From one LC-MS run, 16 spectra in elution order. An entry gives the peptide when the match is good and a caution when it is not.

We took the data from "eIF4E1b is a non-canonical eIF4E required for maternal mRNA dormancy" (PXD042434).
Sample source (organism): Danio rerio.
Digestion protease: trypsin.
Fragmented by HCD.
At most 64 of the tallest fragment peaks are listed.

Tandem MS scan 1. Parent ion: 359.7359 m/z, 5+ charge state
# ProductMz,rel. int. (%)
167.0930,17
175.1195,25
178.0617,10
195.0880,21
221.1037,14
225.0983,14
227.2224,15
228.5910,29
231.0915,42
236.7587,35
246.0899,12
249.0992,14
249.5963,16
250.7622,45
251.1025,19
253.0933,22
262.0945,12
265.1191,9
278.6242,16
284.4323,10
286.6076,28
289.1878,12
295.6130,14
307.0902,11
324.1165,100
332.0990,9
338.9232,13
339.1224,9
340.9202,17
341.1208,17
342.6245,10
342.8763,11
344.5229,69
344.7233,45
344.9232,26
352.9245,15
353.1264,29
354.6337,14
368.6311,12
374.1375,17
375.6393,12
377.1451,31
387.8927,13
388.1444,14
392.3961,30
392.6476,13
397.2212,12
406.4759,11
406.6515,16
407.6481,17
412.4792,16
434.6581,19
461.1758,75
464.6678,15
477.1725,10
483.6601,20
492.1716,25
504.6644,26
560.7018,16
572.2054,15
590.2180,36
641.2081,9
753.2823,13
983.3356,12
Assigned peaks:
175.1195,y1 +R
324.1165,y2 +C[+45.9877]
461.1758,y3 +H
231.0915,y3(2+)
590.2180,y4 +E
295.6130,y4(2+)
753.2823,y5 +Y
377.1451,y5(2+)
434.6581,y6(2+) +D
983.3356,y7 +D
492.1716,y7(2+)
560.7018,y8(2+) +H
374.1375,y8(3+)
412.4792,y9(3+) +D
477.1725,y11(3+) +GH
307.0902,y2-NH3
572.2054,y4-H2O
286.6076,y4-H2O(2+)
368.6311,y5-NH3(2+)
483.6601,y7-NH3(2+)
Possible sequences: {"NGGHGHDHDDYEHC[+45.9877]R": 0.90}

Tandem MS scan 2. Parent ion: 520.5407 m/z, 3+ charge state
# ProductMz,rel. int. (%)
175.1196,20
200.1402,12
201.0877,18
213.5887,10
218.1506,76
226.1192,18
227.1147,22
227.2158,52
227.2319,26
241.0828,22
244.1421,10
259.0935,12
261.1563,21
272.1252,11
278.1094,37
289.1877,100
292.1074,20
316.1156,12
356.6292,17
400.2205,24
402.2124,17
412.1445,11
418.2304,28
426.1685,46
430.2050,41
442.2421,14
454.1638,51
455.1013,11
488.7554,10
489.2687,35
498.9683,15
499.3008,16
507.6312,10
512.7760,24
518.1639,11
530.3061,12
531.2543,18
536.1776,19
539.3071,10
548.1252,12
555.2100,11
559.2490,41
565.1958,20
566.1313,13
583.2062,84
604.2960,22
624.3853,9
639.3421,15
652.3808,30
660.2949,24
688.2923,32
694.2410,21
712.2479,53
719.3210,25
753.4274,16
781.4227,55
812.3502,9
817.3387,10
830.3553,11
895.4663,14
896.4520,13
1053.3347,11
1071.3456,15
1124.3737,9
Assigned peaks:
218.1506,y2 +AK
289.1877,y3 +A
418.2304,y4 +E
489.2687,y5 +A
604.2960,y6 +D
719.3210,y7 +D
244.1421,b2 +SR
454.1638,b4 +GE[+23.9581]
583.2062,b5 +E
292.1074,b5(2+)
712.2479,b6 +E
356.6292,b6(2+)
1071.3456,b9 +EDD
536.1776,b9(2+)
200.1402,y2-H2O
400.2205,y4-H2O
830.3553,y8-H2O
227.1147,b2-NH3
565.1958,b5-H2O
694.2410,b6-H2O
412.1445,b7-H2O(2+)
1053.3347,b9-H2O
1124.3737,b10-H2O
426.1685,a4
555.2100,a5
201.0877,int. AE
241.0828,int. EE-H2O
259.0935,int. EE
272.1252,int. AEA
316.1156,int. DAE
Possible sequences: {"SRGEEEEDDAEAAK plus an aluminium ion in place of three protons (+23.958 Da), site not determined": 0.90}

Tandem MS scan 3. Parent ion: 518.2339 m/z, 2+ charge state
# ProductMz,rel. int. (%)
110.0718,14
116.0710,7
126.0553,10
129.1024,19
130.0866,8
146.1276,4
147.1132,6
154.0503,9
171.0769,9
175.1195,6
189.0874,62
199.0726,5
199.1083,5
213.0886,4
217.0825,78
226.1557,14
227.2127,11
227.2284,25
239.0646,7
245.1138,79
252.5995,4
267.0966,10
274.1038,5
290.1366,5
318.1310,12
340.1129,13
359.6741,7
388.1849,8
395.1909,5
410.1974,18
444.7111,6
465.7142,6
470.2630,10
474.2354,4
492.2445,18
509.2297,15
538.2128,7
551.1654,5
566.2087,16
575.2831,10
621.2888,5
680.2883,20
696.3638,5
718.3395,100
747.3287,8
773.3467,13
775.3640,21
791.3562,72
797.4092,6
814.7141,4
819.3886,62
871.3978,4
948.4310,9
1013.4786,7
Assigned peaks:
245.1138,y2 +PE
470.2630,y4 +PK
621.2888,y5 +E[+21.9819]
718.3395,y6 +P
359.6741,y6(2+)
819.3886,y7 +T
410.1974,y7(2+)
948.4310,y8 +E
217.0825,b2 +SE
318.1310,b3 +T
566.2087,b5 +PE[+21.9819]
791.3562,b7 +PK
444.7111,b8(2+) +P
465.7142,y8-H2O(2+)
199.0726,b2-H2O
773.3467,b7-H2O
189.0874,a2
290.1366,a3
538.2128,a5
509.2297,parent-H2O(2+)
199.1083,int. TP
226.1557,int. PK
474.2354,int. PE[+21.9819]PK
Possible sequences: {"SETPEPKPE with a sodium ion in place of a proton (+21.982 Da); the site is not settled": 0.90}

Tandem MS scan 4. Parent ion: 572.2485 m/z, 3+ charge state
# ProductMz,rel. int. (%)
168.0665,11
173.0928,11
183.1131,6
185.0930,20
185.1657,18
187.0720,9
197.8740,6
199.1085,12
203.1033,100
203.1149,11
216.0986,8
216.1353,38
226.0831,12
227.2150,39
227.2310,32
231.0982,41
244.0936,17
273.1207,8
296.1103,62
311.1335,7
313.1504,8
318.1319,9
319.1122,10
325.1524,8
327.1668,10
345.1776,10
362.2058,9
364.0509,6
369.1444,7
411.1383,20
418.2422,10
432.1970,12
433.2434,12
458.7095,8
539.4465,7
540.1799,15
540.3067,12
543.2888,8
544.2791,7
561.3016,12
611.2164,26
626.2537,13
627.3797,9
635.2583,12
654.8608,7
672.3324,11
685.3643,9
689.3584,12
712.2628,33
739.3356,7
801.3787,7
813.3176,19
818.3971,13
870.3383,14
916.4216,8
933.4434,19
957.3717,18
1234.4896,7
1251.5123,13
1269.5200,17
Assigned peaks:
296.1103,y2 +C[+45.9877]K
411.1383,y3 +D
540.1799,y4 +Q[+0.9840]
611.2164,y5 +A
712.2628,y6 +T
813.3176,y7 +T
870.3383,y8 +G
957.3717,y9 +S
1269.5200,y12 +PTN
635.2583,y12(2+)
231.0982,b2 +TE
318.1319,b3 +S
1251.5123,y12-H2O
626.2537,y12-H2O(2+)
203.1033,a2
173.0928,int. TA
199.1085,int. PT
216.0986,int. TN
216.1353,int. SK
313.1504,int. PTN
327.1668,int. ESK-H2O
345.1776,int. ESK
Possible sequences: {"TESKPTNSGTTAQ[+0.9840]DC[+45.9877]K": 0.90}

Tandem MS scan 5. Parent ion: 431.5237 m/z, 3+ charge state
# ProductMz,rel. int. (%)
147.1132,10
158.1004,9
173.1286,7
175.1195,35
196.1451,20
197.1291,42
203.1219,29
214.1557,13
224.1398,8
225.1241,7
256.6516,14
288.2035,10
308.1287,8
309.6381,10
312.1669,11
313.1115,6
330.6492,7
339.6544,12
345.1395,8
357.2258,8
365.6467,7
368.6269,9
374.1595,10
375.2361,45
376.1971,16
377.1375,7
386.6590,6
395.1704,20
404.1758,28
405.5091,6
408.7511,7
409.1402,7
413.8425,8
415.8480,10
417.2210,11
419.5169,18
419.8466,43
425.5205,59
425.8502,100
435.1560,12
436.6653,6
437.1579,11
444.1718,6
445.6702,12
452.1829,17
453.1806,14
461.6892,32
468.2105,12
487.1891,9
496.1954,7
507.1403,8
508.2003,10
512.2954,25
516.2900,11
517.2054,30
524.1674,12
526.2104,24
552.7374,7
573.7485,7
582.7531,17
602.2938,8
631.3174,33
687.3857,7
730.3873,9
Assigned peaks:
175.1195,y1 +R
288.2035,y2 +L
375.2361,y3 +S
512.2954,y4 +H
256.6516,y4(2+)
461.6892,y7(2+) +D[+37.9469]EQ
308.1287,y7(3+)
526.2104,y8(2+) +E
582.7531,y9(2+) +L
524.1674,b4
357.2258,y3-H2O
312.1669,y5-NH3(2+)
376.1971,y6-H2O(2+)
453.1806,y7-NH3(2+)
517.2054,y8-H2O(2+)
573.7485,y9-H2O(2+)
224.1398,b2-H2O
225.1241,b2-NH3
507.1403,b4-NH3
214.1557,a2
425.5205,parent-H2O(3+)
425.8502,parent-NH3(3+)
395.1704,int. EQH
Possible sequences: {"QLEDEQHSLR with a calcium ion in place of two protons (+37.947 Da) (unlocalised)": 0.90}

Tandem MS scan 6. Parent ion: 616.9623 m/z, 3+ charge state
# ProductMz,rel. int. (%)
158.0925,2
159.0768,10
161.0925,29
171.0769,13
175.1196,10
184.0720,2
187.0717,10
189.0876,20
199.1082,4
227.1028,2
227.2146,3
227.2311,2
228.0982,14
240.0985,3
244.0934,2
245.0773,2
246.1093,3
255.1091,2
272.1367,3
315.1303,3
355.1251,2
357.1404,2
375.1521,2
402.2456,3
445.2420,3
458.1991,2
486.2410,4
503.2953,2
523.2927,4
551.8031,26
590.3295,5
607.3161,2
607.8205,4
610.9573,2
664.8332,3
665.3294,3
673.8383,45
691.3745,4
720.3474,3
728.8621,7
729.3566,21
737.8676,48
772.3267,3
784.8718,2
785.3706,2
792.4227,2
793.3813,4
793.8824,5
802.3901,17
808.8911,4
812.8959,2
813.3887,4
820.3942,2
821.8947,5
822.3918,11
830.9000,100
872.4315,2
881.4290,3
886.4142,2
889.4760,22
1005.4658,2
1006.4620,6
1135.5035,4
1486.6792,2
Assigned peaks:
175.1196,y1 +R
402.2456,y3 +LN
503.2953,y4 +T
590.3295,y5 +S
691.3745,y6 +T
792.4227,y7 +T
889.4760,y8 +P
445.2420,y8(2+)
523.2927,y9(2+) +R
551.8031,y10(2+) +G
673.8383,y12(2+) +DQ[+0.9840]
737.8676,y13(2+) +Q
802.3901,y14(2+) +E
830.9000,y15(2+) +G
881.4290,y16(2+) +T
189.0876,b2 +ST
246.1093,b3 +G
375.1521,b4 +E
158.0925,y1-NH3
272.1367,y2-NH3
607.3161,y11-H2O(2+)
664.8332,y12-H2O(2+)
665.3294,y12-NH3(2+)
728.8621,y13-H2O(2+)
729.3566,y13-NH3(2+)
793.3813,y14-H2O(2+)
793.8824,y14-NH3(2+)
821.8947,y15-H2O(2+)
822.3918,y15-NH3(2+)
171.0769,b2-H2O
228.0982,b3-H2O
357.1404,b4-H2O
161.0925,a2
610.9573,parent-H2O(3+)
159.0768,int. TG
187.0717,int. GE
199.1082,int. PT
244.0934,int. QD
245.0773,int. DQ[+0.9840]
315.1303,int. GEQ
458.1991,int. DQ[+0.9840]GR
Possible sequences: {"STGEQDQ[+0.9840]GRPTTSTLNR": 0.95}

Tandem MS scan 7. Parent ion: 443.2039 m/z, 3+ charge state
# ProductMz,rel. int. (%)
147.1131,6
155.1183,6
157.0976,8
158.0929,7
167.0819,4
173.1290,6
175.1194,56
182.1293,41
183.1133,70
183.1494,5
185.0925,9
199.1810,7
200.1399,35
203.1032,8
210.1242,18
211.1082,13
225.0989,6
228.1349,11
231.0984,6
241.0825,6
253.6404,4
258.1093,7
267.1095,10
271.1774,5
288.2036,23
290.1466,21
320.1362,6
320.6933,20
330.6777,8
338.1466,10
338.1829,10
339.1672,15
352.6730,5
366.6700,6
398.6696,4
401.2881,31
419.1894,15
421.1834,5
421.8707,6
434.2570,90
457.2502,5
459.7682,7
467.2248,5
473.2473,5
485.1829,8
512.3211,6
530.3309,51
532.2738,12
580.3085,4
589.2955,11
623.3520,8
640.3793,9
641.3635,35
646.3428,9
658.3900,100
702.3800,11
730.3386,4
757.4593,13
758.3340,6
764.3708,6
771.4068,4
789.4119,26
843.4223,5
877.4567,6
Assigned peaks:
175.1194,y1 +R
290.1466,y2 +D
419.1894,y3 +E
532.2738,y4 +L
730.3386,y6 +T[-18.0106]D
843.4223,y7 +I
267.1095,b2 +HE
338.1466,b3 +A
485.1829,b4 +M[+15.9949]
398.6696,b7(2+) +IT[-18.0106]D
158.0929,y1-NH3
320.1362,b3-H2O
421.1834,b4-CH4SO
421.8707,parent-CH4SO(3+)
Possible sequences: {"HEAM[+15.9949]IT[-18.0106]DLEDR": 0.60, "HEAM[+15.9949]ITD[-18.0106]LEDR": 0.30}
Too few site-determining ions to place the modification firmly.

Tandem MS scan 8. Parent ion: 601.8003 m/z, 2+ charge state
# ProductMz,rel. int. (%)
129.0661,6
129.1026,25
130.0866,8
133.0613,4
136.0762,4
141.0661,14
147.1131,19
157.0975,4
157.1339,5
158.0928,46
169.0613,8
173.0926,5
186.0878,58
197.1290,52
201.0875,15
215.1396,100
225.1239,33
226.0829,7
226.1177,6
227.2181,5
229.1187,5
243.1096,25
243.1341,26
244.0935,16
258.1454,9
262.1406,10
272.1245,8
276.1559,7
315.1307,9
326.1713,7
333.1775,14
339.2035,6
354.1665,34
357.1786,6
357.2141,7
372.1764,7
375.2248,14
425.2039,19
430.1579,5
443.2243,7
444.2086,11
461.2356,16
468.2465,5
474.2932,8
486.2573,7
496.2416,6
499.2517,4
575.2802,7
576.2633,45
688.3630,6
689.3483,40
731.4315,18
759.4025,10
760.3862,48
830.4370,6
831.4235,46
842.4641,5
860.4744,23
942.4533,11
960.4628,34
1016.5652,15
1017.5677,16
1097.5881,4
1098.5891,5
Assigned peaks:
147.1131,y1 +K
262.1406,y2 +N[+0.9840]
333.1775,y3 +A
461.2356,y4 +Q
576.2633,y5 +D
689.3483,y6 +I
760.3862,y7 +A
831.4235,y8 +A
960.4628,y9 +E
243.1341,b2 +EL
372.1764,b3 +E
129.1026,y1-H2O
130.0866,y1-NH3
443.2243,y4-H2O
444.2086,y4-NH3
942.4533,y9-H2O
225.1239,b2-H2O
354.1665,b3-H2O
425.2039,b4-H2O
496.2416,b5-H2O
215.1396,a2
173.0926,int. EA-CO
201.0875,int. EA
229.1187,int. ID
244.0935,int. DQ
272.1245,int. EAA
315.1307,int. DQA
357.1786,int. IDQ
430.1579,int. DQAN[+0.9840]
Possible sequences: {"ELEAAIDQAN[+0.9840]K": 0.99}

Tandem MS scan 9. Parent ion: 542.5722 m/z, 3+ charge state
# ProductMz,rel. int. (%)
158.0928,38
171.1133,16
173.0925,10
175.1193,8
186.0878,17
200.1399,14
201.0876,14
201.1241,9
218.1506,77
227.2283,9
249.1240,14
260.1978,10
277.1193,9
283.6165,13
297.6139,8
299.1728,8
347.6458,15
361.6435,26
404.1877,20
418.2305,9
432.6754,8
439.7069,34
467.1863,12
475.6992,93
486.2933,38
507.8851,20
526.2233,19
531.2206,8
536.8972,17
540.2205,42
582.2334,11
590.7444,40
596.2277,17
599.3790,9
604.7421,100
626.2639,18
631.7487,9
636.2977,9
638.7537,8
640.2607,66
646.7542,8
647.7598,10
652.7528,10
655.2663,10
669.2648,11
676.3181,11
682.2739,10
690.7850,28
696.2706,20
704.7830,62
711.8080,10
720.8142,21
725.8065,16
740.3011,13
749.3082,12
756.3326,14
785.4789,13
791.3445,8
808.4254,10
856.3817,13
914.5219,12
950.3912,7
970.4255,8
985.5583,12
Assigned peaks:
218.1506,y2 +AK
418.2305,y4 +AE
676.3181,y6 +EE
791.3445,y7 +D
720.8142,y12(2+)
756.3326,y13(2+) +A
186.0878,b2 +NA
299.1728,b3 +L
950.3912,b8
200.1399,y2-H2O
201.1241,y2-NH3
655.2663,y11-H2O(2+)
711.8080,y12-H2O(2+)
158.0928,a2
536.8972,parent-NH3(3+)
Possible sequences: {"NALQEQLDEEAEAK plus a calcium ion in place of two protons (+37.947 Da), site not determined": 0.90}

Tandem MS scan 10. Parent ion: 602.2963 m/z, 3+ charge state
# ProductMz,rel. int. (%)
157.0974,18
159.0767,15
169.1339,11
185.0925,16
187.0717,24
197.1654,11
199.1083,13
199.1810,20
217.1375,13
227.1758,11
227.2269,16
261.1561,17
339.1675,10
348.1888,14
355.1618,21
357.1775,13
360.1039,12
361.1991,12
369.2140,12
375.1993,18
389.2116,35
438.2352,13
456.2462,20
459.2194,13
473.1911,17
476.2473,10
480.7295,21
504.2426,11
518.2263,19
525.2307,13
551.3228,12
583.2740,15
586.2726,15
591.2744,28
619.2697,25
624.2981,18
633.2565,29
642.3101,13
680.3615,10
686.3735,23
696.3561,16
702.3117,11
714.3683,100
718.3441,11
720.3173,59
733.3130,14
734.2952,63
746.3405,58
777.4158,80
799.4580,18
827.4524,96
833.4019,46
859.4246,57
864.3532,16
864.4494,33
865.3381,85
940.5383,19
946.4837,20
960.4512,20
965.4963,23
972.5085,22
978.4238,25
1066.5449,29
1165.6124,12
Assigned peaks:
261.1561,y2 +NK
375.1993,y3 +N
504.2426,y4 +Q[+0.9840]
619.2697,y5 +D
734.2952,y6 +D
865.3381,y7 +M
978.4238,y8 +I
714.3683,b6
827.4524,b7 +L
940.5383,b8 +I
583.2740,b5-H2O
696.3561,b6-H2O
642.3101,b11-H2O(2+)
686.3735,a6
799.4580,a7
360.1039,int. EDD
473.1911,int. LEDD
Possible sequences: {"KLEDDILIMDDQ[+0.9840]NNK": 0.95}

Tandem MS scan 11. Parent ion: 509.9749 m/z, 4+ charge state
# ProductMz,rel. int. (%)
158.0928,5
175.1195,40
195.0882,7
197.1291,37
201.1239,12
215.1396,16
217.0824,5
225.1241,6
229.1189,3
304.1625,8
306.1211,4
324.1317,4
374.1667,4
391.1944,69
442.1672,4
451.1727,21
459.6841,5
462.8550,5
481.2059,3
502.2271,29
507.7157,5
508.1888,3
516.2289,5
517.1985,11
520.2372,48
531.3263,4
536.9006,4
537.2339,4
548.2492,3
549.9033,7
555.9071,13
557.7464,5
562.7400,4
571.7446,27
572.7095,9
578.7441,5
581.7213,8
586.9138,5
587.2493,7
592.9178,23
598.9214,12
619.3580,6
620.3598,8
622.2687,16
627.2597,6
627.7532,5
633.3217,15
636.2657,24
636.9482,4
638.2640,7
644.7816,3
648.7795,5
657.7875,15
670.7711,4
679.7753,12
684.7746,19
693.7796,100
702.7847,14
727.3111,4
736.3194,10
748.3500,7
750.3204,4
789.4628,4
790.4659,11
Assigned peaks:
175.1195,y1 +R
304.1625,y2 +E
391.1944,y3 +S
520.2372,y4 +E
633.3217,y5 +L
748.3500,y6 +D
679.7753,y11(2+)
736.3194,y12(2+) +I
536.9006,y13(3+) +H
555.9071,y14(3+) +G
598.9214,y15(3+) +E
702.7847,b12(2+)
158.0928,y1-NH3
374.1667,y3-NH3
502.2271,y4-H2O
627.2597,y10-H2O(2+)
670.7711,y11-H2O(2+)
727.3111,y12-H2O(2+)
225.1241,b2-H2O
548.2492,b5-H2O
451.1727,b8-H2O(2+)
507.7157,b9-H2O(2+)
571.7446,b10-H2O(2+)
693.7796,b12-H2O(2+)
750.3204,b13-H2O(2+)
215.1396,a2
195.0882,int. GH
201.1239,int. IS
217.0824,int. ES
229.1189,int. DL
306.1211,int. EGH-H2O
324.1317,int. EGH
537.2339,y13(3+) isotope
Possible sequences: {"ELEGHISDLQEDLESER + a calcium ion in place of two protons (+37.947 Da) (site open)": 0.90}

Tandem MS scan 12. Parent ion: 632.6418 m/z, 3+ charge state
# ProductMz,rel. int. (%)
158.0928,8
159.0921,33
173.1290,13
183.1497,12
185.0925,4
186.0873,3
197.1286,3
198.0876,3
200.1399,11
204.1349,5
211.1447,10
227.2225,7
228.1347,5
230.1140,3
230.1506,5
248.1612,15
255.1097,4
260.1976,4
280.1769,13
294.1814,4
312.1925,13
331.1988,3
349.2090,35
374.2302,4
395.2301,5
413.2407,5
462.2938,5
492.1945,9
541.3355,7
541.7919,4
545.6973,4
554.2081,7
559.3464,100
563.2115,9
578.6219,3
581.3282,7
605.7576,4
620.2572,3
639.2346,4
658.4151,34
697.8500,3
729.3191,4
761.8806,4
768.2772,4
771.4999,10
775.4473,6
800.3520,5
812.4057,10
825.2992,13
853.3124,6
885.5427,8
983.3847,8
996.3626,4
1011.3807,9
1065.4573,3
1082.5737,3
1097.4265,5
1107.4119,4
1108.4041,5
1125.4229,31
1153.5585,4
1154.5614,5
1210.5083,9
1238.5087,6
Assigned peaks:
248.1612,y2 +TK
349.2090,y3 +T
462.2938,y4 +I
559.3464,y5 +P
280.1769,y5(2+)
658.4151,y6 +V
771.4999,y7 +I
885.5427,y8 +N
697.8500,y12(2+)
761.8806,y13(2+) +Q
812.4057,y14(2+) +T
768.2772,b7
825.2992,b8 +G
1011.3807,b9 +W
1125.4229,b10 +N
1238.5087,b11 +I
230.1506,y2-H2O
331.1988,y3-H2O
541.3355,y5-H2O
255.1097,b3-H2O
1107.4119,b10-H2O
1108.4041,b10-NH3
983.3847,a9
1097.4265,a10
1210.5083,a11
183.1497,int. PI-CO
197.1286,int. VP
200.1399,int. NI-CO
211.1447,int. PI
228.1347,int. NI
230.1140,int. QT
294.1814,int. PIT-H2O
312.1925,int. PIT
413.2407,int. PITT
159.0921,immonium W
Possible sequences: {"GSQTQDEGWNIVPITTK + a sodium ion in place of a proton (+21.982 Da) (site open)": 0.90}

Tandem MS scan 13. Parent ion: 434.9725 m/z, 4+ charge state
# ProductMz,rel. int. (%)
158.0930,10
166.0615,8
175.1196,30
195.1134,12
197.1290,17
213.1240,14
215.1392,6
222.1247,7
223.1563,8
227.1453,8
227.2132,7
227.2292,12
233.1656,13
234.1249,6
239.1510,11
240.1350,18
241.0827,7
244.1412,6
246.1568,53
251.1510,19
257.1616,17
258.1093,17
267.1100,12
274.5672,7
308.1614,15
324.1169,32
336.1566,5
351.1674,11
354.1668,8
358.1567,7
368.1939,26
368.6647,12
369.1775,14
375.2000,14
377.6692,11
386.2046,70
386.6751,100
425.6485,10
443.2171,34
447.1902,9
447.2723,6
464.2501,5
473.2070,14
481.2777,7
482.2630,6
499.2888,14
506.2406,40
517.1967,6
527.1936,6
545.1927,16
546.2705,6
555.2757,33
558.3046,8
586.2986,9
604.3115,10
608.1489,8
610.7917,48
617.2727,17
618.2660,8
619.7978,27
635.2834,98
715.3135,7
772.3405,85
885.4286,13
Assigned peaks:
175.1196,y1 +R
246.1568,y2 +A
375.2000,y3 +E
506.2406,y4 +M
635.2834,y5 +E
772.3405,y6 +H
386.6751,y6(2+)
885.4286,y7 +L
443.2171,y7(2+)
555.2757,y9(2+) +E[-18.0106]I
619.7978,y10(2+) +E
257.1616,b2 +KQ
386.2046,b3 +E
499.2888,b4 +L
158.0930,y1-NH3
617.2727,y5-H2O
377.6692,y6-H2O(2+)
546.2705,y9-H2O(2+)
610.7917,y10-H2O(2+)
239.1510,b2-H2O
240.1350,b2-NH3
369.1775,b3-NH3
481.2777,b4-H2O
482.2630,b4-NH3
223.1563,int. LH-CO
241.0827,int. EE[-18.0106]
251.1510,int. LH
258.1093,int. QE
267.1100,int. HE
336.1566,int. LEE[-18.0106]-H2O
354.1668,int. LEE[-18.0106]
527.1936,int. HEME
Possible sequences: {"KQELEE[-18.0106]ILHEMEAR": 0.80, "KQELE[-18.0106]EILHEMEAR": 0.05}
Too few site-determining ions to place the modification firmly.

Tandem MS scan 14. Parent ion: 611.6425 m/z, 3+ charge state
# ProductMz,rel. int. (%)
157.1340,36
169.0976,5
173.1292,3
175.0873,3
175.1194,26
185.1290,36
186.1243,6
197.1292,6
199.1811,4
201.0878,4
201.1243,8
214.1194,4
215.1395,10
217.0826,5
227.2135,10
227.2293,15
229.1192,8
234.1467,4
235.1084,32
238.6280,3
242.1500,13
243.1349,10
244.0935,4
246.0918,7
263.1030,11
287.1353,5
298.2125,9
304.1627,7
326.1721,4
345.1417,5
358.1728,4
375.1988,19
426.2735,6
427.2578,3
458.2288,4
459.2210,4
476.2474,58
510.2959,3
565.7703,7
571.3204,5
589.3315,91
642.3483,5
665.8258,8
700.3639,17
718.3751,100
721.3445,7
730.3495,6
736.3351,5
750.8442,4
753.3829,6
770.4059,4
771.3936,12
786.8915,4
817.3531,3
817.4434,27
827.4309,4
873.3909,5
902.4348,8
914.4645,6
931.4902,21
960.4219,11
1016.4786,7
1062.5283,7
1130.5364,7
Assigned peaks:
175.1194,y1 +R
304.1627,y2 +E
375.1988,y3 +A
476.2474,y4 +T
238.6280,y4(2+)
589.3315,y5 +L
718.3751,y6 +E
817.4434,y7 +V
931.4902,y8 +N
1062.5283,y9 +M
185.1290,b2 +AL
298.2125,b3 +L
426.2735,b4 +Q
642.3483,b6 +TD
771.3936,b7 +Q[+0.9840]
902.4348,b8 +M
1016.4786,b9 +N
287.1353,y2-NH3
358.1728,y3-NH3
459.2210,y4-NH3
571.3204,y5-H2O
700.3639,y6-H2O
914.4645,y8-NH3
510.2959,b5-NH3
753.3829,b7-H2O
157.1340,a2
186.1243,int. NV-CO
197.1292,int. LT-H2O
201.0878,int. AE
201.1243,int. VE-CO
214.1194,int. NV
215.1395,int. LT
217.0826,int. TD
229.1192,int. VE
242.1500,int. LQ
243.1349,int. EL
246.0918,int. MN
345.1417,int. QTD
458.2288,int. LQTD
Possible sequences: {"ALLQTDQ[+0.9840]MNVELTAER": 0.85, "ALLQ[+0.9840]TDQMNVELTAER": 0.15}
Too few site-determining ions to place the modification firmly.

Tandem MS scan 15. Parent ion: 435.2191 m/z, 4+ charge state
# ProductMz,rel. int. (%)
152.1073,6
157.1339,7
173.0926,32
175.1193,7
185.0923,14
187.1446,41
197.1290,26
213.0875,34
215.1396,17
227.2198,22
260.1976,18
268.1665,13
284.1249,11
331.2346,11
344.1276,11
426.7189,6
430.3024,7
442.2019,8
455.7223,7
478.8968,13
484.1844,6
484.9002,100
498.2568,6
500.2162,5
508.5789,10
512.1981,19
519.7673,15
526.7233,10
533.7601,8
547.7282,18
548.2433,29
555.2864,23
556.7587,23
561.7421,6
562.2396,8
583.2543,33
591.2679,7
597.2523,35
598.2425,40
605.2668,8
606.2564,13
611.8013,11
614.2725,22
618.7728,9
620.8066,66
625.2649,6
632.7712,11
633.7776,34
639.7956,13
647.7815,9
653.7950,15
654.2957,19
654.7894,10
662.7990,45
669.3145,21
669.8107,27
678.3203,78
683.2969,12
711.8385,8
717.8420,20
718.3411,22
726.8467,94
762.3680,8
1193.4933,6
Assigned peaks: -
Possible sequences: no confident match

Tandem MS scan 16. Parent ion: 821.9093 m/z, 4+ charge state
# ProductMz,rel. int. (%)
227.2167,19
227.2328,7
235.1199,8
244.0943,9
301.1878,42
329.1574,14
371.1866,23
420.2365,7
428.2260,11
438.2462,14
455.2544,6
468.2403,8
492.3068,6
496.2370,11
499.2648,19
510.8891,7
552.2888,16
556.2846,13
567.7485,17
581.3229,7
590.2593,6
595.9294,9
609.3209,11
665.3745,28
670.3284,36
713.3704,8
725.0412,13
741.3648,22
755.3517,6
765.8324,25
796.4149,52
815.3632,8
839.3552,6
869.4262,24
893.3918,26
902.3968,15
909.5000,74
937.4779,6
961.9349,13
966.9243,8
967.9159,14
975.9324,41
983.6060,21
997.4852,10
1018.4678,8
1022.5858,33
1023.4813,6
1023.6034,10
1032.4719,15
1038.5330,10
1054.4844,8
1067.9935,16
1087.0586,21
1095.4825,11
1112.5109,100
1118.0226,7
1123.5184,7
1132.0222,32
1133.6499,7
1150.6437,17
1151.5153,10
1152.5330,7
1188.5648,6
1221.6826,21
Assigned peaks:
301.1878,y3 +PGK
438.2462,y4 +H
552.2888,y5 +N
665.3745,y6 +L
796.4149,y7 +M
909.5000,y8 +I
455.2544,y8(2+)
1022.5858,y9 +I
1150.6437,y10 +Q
1221.6826,y11 +A
1038.5330,y19(2+)
1087.0586,y20(2+) +P
725.0412,y20(3+)
329.1574,b3 +RGD
428.2260,b4 +V
499.2648,b5 +A
556.2846,b6 +G
670.3284,b7 +N
741.3648,b8 +A
371.1866,b8(2+)
869.4262,b9 +Q
997.4852,b10 +Q
1112.5109,b11 +D
765.8324,b15(2+)
815.3632,b16(2+) +V
902.3968,b18(2+) +SS
975.9324,b19(2+) +F
1032.4719,b20(2+) +I
1067.9935,b21(2+) +A
1132.0222,b22(2+) +Q
1188.5648,b23(2+) +I
420.2365,y4-H2O
937.4779,y17-H2O(2+)
1095.4825,b11-NH3
893.3918,b18-H2O(2+)
966.9243,b19-H2O(2+)
1123.5184,b22-NH3(2+)
713.3704,a8
235.1199,int. HP
244.0943,int. QD
496.2370,int. MLNH
Possible sequences: {"RGDVAGNAQQDPPSDVSSFIAQIIMLNHPGK and a sodium ion in place of a proton (+21.982 Da), position not fixed by the fragments": 0.90}